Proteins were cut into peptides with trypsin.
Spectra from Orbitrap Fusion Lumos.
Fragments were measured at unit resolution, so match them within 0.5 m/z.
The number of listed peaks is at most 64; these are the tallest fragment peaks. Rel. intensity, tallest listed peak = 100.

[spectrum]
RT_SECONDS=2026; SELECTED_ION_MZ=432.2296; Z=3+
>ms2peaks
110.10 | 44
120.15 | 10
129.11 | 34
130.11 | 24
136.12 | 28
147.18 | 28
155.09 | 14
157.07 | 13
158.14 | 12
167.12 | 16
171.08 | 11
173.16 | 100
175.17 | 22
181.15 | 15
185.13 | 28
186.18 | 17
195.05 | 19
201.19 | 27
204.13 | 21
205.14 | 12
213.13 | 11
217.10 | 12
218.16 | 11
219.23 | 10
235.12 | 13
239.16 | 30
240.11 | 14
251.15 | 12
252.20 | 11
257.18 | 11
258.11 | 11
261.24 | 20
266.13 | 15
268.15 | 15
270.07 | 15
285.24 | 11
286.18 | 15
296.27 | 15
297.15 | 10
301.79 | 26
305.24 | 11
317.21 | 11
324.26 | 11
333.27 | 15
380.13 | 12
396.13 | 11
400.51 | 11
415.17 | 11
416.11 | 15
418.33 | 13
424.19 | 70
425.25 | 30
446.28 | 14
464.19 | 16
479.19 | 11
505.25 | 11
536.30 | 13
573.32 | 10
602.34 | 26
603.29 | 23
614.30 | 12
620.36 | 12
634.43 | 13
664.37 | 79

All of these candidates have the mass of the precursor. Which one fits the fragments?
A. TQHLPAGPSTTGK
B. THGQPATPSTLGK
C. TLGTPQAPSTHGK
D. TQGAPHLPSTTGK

Candidate B: THGQPATPSTLGK.

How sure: 99%
Peaks accounted for: 110.10: H immonium | 129.11: y1-H2O | 147.18: y1 | 204.13: y2 | 239.16: b2 | 261.24: b5^2+ | 268.15: a3 | 301.79: y6^2+ | 317.21: y3 | 418.33: y4 | 424.19: b4 | 505.25: y5 | 602.34: y6